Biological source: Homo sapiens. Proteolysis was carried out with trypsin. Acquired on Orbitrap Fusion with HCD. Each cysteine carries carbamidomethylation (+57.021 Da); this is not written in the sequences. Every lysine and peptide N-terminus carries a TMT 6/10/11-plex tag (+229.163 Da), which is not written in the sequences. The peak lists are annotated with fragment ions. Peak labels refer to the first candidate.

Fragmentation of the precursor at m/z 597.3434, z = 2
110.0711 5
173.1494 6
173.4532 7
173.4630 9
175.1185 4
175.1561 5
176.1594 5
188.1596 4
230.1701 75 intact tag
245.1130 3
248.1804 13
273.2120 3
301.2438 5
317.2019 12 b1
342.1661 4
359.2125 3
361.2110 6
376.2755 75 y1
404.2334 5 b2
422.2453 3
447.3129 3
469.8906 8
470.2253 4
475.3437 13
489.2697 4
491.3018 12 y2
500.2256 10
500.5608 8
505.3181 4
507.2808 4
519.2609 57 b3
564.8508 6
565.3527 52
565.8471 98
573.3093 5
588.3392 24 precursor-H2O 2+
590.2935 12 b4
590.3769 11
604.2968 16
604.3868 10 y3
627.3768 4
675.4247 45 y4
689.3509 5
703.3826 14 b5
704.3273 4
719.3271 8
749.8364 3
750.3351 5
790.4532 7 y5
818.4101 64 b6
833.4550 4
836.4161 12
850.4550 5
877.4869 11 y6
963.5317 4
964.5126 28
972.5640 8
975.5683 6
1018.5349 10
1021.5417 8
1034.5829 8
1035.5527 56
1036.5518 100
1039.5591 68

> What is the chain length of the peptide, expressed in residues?
Its length is 7 residues.

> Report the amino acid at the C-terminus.
Lysine (K).

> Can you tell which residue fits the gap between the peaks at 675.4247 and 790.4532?
Measured gap 115.0285 versus residue mass 115.0269: a match to aspartate (D).

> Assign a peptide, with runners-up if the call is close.
* SSDALDK - 99%

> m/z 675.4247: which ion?
That peak, m/z 675.4247, is y4: the last 4 residues (ALDK), charge 1+.